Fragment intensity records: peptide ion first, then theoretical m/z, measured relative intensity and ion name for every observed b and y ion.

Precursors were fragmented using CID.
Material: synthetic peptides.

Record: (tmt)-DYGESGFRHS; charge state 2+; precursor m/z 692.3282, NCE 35
243.109; 3 y2 | 345.197; 25 b1
399.210; 1 y3 | 438.702; 2 y8++
508.260; 4 b2 | 520.233; 2 y9++
546.278; 3 y4 | 565.282; 7 b3
571.277; 65 b8++ | 603.300; 7 y5
639.807; 100 b9++ | 694.325; 1 b4
781.357; 5 b5 | 819.374; 3 y7
838.378; 4 b6 | 876.396; 6 y8
985.446; 9 b7 | 1039.459; 21 y9
1141.548; 4 b8

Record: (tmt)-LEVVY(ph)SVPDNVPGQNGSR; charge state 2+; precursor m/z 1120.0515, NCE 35
343.254; 5 b1 | 433.215; 2 y4
472.297; 24 b2 | 561.274; 2 y5
570.773; 1 y11++ | 571.365; 21 b3
618.295; 3 y6 | 670.434; 21 b4
715.348; 75 y7 | 814.417; 14 y8
834.872; 10 y15++ | 913.463; 20 b5
928.460; 72 y9 | 1000.495; 12 b6
1043.486; 6 y10 | 1099.564; 48 b7
1140.539; 100 y11 | 1196.617; 2 b8
1239.608; 10 y12 | 1311.644; 46 b9
1326.640; 16 y13 | 1425.686; 8 b10
1524.755; 49 b11 | 1569.669; 11 y14
1668.738; 9 y15 | 1767.806; 8 y16
1806.888; 2 b14 | 1896.849; 2 y17
1920.931; 2 b15

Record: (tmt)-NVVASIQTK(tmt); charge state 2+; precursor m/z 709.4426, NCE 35
344.213; 48 b1 | 376.276; 22 y1
443.282; 60 b2 | 477.323; 31 y2
542.350; 67 b3 | 605.382; 41 y3
613.387; 45 b4 | 700.419; 60 b5
718.466; 17 y4 | 805.498; 60 y5
813.503; 17 b6 | 876.535; 100 y6
941.562; 27 b7 | 975.604; 87 y7
1042.609; 11 b8 | 1074.672; 27 y8

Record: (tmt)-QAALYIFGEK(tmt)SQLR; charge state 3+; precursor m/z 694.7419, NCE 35
288.203; 3 y2 | 358.229; 25 b1
416.262; 23 y3 | 429.266; 19 b2
430.779; 20 y5++ | 495.301; 7 y6++
500.303; 32 b3 | 503.294; 12 y4
523.811; 10 y7++ | 597.346; 32 y8++
613.387; 55 b4 | 653.888; 26 y9++
735.419; 29 y10++ | 776.450; 67 b5
790.466; 35 b10++ | 791.961; 30 y11++
827.480; 42 y12++ | 833.982; 12 b11++
860.552; 9 y5 | 862.998; 100 y13++
889.534; 57 b6 | 898.011; 36 b12++
954.553; 83 b13++ | 989.594; 4 y6
1036.603; 13 b7 | 1046.616; 25 y7
1093.624; 3 b8 | 1193.684; 22 y8
1222.667; 9 b9 | 1306.768; 6 y9
1469.831; 4 y10

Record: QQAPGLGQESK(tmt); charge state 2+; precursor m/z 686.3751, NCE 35
257.124; 2 b2 | 328.162; 4 b3
376.276; 3 y1 | 463.308; 8 y2
522.798; 100 y8++ | 558.317; 13 y9++
592.350; 7 y3 | 595.320; 2 b6
622.346; 1 y10++ | 720.409; 3 y4
777.430; 20 y5 | 890.514; 2 y6
947.536; 2 y7 | 1044.589; 21 y8
1115.626; 5 y9

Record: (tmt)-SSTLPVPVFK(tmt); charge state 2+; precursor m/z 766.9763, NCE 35
317.202; 3 b1 | 376.276; 17 y1
404.234; 5 b2 | 505.282; 33 b3
523.344; 16 y2 | 618.366; 66 b4
622.413; 2 y3 | 715.419; 8 b5
719.465; 71 y4 | 814.487; 36 b6
818.534; 5 y5 | 915.586; 100 y6
1010.608; 7 b8 | 1028.671; 11 y7
1129.718; 5 y8 | 1157.677; 6 b9
1216.750; 5 y9

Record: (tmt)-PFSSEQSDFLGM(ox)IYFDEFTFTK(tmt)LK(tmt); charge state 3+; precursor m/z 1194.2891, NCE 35
376.276; 21 y1 | 423.812; 11 y3++
474.291; 21 b2 | 489.360; 21 y2
547.871; 5 y5++ | 561.323; 11 b3
598.394; 5 y6++ | 648.355; 21 b4
671.929; 21 y7++ | 736.450; 84 y8++
777.398; 37 b5 | 793.963; 11 y9++
846.618; 16 y3 | 867.498; 16 y10++
905.457; 26 b6 | 947.665; 42 y4
949.029; 32 y11++ | 992.489; 21 b7
1005.571; 42 y12++ | 1079.089; 26 y13++
1094.734; 47 y5 | 1107.516; 100 b8
1164.142; 79 y15++ | 1195.781; 5 y6
1237.676; 63 y16++ | 1254.584; 21 b9
1295.189; 26 y17++ | 1338.705; 26 y18++
1342.850; 21 y7 | 1367.668; 47 b10
1424.690; 11 b11 | 1467.256; 5 y20++
1471.892; 32 y8 | 1510.772; 11 y21++
1546.754; 42 b22++ | 1571.725; 63 b12
1586.919; 37 y9 | 1603.296; 32 b23++
1627.822; 11 y23++ | 1684.809; 21 b13
1733.988; 21 y10 | 1847.872; 5 b14
1897.051; 11 y11 | 1994.941; 5 b15

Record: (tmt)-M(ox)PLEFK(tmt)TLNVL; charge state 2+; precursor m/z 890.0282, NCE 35
377.206; 28 b1 | 458.297; 2 y4
458.805; 3 y6++ | 532.339; 1 y7++
559.345; 2 y5 | 587.342; 7 b3
596.861; 1 y8++ | 610.859; 8 b6++
653.403; 5 y9++ | 661.383; 12 b7++
701.929; 12 y10++ | 716.385; 15 b4
717.925; 31 b8++ | 774.947; 62 b9++
824.481; 66 b10++ | 863.453; 7 b5
916.603; 14 y6 | 1063.671; 40 y7
1192.714; 12 y8 | 1220.711; 2 b6
1305.798; 2 y9 | 1402.851; 100 y10